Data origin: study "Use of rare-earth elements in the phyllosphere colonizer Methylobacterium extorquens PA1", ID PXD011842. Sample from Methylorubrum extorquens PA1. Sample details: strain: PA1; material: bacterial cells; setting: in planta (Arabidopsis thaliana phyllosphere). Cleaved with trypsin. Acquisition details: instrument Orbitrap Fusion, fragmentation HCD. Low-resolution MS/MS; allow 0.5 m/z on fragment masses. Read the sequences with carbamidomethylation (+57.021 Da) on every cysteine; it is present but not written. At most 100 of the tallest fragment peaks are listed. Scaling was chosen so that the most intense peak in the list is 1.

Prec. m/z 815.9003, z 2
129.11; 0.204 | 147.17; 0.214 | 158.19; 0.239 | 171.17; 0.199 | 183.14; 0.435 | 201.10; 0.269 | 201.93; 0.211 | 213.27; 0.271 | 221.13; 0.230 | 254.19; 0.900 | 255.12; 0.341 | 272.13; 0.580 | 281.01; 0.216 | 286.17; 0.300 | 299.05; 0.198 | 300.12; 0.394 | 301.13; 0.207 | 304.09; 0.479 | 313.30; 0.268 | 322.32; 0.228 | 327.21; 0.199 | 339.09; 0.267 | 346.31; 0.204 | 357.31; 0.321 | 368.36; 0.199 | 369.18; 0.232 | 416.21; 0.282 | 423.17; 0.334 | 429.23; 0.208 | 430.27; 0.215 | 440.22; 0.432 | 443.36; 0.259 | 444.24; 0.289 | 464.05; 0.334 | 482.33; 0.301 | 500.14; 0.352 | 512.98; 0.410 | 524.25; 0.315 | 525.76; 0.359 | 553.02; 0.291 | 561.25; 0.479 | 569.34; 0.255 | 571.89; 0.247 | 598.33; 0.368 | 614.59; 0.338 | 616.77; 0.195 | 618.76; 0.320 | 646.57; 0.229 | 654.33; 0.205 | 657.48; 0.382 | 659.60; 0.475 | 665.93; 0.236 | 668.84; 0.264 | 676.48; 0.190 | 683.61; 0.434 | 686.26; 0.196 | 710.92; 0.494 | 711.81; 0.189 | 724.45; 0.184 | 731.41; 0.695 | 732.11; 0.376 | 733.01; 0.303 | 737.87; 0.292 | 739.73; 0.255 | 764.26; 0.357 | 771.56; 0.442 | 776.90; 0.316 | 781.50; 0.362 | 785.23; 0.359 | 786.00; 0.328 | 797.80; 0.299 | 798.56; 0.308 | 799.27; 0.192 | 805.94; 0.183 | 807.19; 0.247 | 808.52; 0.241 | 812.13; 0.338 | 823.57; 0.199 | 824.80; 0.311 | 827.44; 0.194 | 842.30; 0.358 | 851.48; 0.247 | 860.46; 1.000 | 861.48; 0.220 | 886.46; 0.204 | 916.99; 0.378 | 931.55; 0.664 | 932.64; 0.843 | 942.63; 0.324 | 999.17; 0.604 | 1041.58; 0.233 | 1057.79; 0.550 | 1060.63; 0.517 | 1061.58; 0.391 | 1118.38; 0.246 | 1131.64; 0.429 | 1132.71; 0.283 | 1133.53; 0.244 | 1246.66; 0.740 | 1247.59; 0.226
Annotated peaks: 304.09 [y2 +ER], 561.25 [y5 +GAE], 731.41 [y7 +GL], 860.46 [y8 +E], 931.55 [y9 +A], 1060.63 [y10 +E], 1131.64 [y11 +A], 1246.66 [y12 +D], 201.10 [b2 +LS], 272.13 [b3 +A], 500.14 [b5 +ID], 771.56 [b8 +AEA], 158.19 [y1-NH3], 286.17 [y2-H2O], 416.21 [y3-NH3], 183.14 [b2-H2O], 254.19 [b3-H2O], 482.33 [b5-H2O], 807.19 [prec-H2O²⁺], 861.48 [y8 isotope], 1061.58 [y10 isotope], 1132.71 [y11 isotope], 1247.59 [y12 isotope]
ID: LSAIDAEAEGLGAEER
Match probability: 99%
Elemental formula: C67H111N19O28 | Precursor mass error: +0.9 ppm | Explained intensity: 32% | Cleavages seen: 10 of 15 | Stretches of unproven order: L1-S2, G10-L11, G12-E14, E15-R16